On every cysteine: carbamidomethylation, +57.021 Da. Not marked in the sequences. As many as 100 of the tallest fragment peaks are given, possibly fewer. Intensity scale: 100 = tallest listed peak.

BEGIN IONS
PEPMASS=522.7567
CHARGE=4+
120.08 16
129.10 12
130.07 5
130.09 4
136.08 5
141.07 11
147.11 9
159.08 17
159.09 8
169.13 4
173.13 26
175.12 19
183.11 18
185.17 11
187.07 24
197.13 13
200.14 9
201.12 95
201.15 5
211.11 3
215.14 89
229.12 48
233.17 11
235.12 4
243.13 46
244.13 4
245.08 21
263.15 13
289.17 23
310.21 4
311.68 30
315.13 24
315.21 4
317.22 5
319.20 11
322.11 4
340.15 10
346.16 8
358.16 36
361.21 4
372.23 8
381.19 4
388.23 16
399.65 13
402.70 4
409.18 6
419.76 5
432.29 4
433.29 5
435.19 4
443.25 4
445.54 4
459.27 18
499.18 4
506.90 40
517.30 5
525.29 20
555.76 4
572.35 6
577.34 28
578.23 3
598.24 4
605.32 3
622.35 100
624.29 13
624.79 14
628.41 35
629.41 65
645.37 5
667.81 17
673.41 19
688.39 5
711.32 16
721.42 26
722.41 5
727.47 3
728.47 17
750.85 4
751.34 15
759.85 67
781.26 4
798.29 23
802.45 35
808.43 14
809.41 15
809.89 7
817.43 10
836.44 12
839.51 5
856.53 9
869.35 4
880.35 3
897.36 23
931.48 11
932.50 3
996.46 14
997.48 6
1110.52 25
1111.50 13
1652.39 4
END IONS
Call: LEDIVPSSHNCDVPHVNR
Confidence in the match: firm, 99%
PTMs: only the fixed ones | Precursor error: +5.9 ppm | Explained intensity: 54% | Backbone bonds with an ion: 14 of 17
Interpreted peaks: 622.35 = y5 | 201.12 = int. DI-28 | 215.14 = a2 | 759.85 = y13^2 | 229.12 = int. DI | 243.13 = b2 | 506.90 = y13^3 | 358.16 = b3 | 311.68 = y5^2 | 721.42 = y6 | 1110.52 = y9 | 289.17 = y2 | 245.08 = int. ED | 525.29 = y4 | 175.12 = y1 | 667.81 = y11^2 | 388.23 = y3 | 711.32 = y12^2 | 751.34 = y13-17^2 | 624.79 = y10^2+i | 197.13 = int. VP | 263.15 = y4^2 | 624.29 = y10^2 | 836.44 = y7 | 340.15 = b3-18 | 409.18 = int. PSSH | 750.85 = y13-18^2 | 361.21 = y6^2 | 310.21 = int. IVP | 169.13 = int. VP-28 | 445.54 = y11^3 | 555.76 = y9^2 | 235.12 = int. PH | 605.32 = y5-17

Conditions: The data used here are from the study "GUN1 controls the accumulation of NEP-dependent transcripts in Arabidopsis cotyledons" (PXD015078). Organism(s): Arabidopsis thaliana. Experimental condition: strain: Col-0; genotype: wild type; material: seedlings (cotyledons); treatment: lincomycin; time: 6 days after sowing; extract: soluble protein fraction. The digestion used trypsin. Mass spectrometer: Q Exactive.